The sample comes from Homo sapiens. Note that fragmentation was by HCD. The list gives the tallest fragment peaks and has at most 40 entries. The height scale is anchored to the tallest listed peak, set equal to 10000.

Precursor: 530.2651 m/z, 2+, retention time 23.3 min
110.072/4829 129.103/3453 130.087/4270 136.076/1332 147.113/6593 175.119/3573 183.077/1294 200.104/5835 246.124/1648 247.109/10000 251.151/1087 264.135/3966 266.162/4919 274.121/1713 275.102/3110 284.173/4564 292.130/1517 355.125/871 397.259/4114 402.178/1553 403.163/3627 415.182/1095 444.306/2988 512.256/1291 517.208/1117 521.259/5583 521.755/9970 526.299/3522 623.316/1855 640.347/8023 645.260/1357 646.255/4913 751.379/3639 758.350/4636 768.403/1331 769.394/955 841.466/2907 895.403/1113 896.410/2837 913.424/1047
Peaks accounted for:
521.755  precursor-NH3^2+
640.347  y5
147.113  y1
521.259  precursor-H2O^2+
266.162  y2-H2O
646.255  b5-NH3
110.072  imm(H)
758.350  b6-H2O
284.173  y2
130.087  y1-NH3
397.259  y3
264.135  a2
751.379  y6-NH3
403.163  b3-NH3
526.299  y4
129.103  y1-H2O
275.102  b2-NH3
623.316  y5-NH3
274.121  b2-H2O
402.178  b3-H2O
292.130  b2
645.260  b5-H2O
136.076  imm(Y)
768.403  y6
517.208  b4-NH3
895.403  b7-H2O
251.151  int(LH)
913.424  b7
Interpretation: QYQNELHK (prob. 99%)
Modifications: none | Monoisotopic mass: 1058.5145 Da | Precursor error: +1.1 ppm | Matched intensity: 74% | Backbone bonds with an ion: 6 of 7 | Protein's organism: Homo sapiens